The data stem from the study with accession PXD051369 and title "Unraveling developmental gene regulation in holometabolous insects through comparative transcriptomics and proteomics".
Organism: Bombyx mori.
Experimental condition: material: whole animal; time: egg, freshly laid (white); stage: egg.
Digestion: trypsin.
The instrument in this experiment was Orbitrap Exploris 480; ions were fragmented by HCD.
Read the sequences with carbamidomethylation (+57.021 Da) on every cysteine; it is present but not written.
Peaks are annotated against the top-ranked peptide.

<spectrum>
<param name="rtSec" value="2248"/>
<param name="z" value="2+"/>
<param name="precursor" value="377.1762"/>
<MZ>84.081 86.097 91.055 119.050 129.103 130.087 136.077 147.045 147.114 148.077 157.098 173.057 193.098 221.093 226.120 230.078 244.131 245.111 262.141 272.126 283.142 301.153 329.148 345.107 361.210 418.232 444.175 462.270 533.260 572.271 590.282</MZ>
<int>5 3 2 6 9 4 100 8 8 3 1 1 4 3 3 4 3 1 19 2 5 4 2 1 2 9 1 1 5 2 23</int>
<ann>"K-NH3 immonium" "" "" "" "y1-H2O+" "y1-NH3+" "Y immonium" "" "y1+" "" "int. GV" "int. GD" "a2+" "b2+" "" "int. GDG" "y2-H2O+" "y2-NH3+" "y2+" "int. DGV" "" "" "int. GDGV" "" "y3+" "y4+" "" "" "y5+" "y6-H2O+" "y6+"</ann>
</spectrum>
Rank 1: YGDGVDK (99%)
PTMs: none; Theoretical neutral mass: 752.3341 Da; Intensity explained: 85%; Bond coverage: 6 of 6; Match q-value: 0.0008; Precursor neutral mass: 752.338 Da; Termini: one end was not made by the enzyme; Order taken from the database: none